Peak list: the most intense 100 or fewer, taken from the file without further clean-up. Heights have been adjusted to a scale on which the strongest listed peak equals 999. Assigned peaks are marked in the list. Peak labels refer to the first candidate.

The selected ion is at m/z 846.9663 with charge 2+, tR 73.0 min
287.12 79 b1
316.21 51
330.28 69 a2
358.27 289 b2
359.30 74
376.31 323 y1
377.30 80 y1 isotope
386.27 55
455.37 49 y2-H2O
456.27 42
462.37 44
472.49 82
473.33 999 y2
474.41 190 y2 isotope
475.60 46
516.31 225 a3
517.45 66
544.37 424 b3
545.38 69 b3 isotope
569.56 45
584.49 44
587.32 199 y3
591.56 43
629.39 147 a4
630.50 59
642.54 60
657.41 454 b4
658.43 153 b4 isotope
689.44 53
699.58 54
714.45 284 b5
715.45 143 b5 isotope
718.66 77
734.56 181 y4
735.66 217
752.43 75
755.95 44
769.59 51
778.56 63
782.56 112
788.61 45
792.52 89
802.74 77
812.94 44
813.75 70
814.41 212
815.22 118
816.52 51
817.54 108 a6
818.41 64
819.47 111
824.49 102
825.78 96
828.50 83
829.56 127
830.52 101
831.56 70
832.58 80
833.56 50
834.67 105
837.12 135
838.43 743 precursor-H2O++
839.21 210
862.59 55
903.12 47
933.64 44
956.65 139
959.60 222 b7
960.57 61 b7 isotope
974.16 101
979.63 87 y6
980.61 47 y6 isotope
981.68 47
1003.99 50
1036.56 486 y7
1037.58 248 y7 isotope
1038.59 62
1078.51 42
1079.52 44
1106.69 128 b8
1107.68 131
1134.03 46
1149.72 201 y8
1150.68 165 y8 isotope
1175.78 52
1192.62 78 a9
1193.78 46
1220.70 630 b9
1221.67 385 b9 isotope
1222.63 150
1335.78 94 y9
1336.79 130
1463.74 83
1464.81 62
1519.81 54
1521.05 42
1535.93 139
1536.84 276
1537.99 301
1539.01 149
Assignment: [TMT6plex]-GAWLGMNFNPK[TMT6plex]
Posterior probability: 99%
Molecular formula: C73[13C]8H123N17[15N]2O18S | Monoisotopic mass: 1691.9223 Da | Matched intensity: 58% | Backbone bonds with an ion: 9 of 10 | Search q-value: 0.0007 | Protein match: C-type mannose receptor 2 (MRC2, Q9UBG0) | Location: 1327-1337 | Organism: Homo sapiens

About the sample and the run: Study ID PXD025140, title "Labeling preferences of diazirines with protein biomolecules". Source species: Homo sapiens. Sample details: strain: SK-N-SH; material: cells; extract: streptavidin enrichment of probe-labelled proteins, tryptic peptides; fraction: fraction 4. Digestion was done with trypsin. Instrument: Orbitrap Fusion, CID. The fragment scans are low resolution (about ±0.5 m/z).